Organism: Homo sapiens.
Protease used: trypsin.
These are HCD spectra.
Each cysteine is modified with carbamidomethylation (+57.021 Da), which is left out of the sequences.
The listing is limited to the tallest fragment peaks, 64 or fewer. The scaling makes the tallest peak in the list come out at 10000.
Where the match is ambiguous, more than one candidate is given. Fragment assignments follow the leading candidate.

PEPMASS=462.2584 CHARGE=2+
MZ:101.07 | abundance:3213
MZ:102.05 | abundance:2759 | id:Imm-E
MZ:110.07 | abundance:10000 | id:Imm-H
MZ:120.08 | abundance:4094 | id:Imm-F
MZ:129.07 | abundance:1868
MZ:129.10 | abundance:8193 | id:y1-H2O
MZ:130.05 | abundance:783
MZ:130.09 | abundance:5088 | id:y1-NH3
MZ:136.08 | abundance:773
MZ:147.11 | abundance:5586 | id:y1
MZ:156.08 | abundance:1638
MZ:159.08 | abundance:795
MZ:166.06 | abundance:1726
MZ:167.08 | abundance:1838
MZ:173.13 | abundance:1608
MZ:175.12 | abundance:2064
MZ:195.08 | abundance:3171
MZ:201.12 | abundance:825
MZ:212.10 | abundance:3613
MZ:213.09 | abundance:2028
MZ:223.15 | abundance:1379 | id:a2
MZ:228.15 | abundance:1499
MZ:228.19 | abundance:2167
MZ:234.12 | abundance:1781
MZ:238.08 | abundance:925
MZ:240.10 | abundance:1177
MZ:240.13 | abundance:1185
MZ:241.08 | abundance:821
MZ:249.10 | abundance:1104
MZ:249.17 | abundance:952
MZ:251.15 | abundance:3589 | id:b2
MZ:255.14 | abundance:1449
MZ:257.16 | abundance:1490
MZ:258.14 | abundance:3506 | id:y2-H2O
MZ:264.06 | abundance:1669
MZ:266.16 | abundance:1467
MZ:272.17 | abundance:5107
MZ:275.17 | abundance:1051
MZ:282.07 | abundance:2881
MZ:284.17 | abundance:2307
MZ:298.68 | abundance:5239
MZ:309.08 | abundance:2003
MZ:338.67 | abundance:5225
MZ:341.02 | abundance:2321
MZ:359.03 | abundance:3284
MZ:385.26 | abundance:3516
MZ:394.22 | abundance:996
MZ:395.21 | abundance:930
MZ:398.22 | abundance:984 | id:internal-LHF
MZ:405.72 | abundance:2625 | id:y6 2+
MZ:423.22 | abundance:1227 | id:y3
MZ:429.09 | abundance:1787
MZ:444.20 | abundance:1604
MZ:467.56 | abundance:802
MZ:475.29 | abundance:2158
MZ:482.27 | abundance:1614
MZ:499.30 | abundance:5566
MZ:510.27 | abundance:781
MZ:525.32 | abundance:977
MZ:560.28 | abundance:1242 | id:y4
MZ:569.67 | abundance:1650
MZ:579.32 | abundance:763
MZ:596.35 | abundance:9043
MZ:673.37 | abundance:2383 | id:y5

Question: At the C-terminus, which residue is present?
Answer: K, lysine.

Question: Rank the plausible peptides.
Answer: {"LHLHFEK": "almost certain, 99%"}

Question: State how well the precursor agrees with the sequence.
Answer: The error is -0.3 ppm, given a calculated m/z of 462.2585.

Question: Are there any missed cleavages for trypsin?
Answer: Missed sites: 0.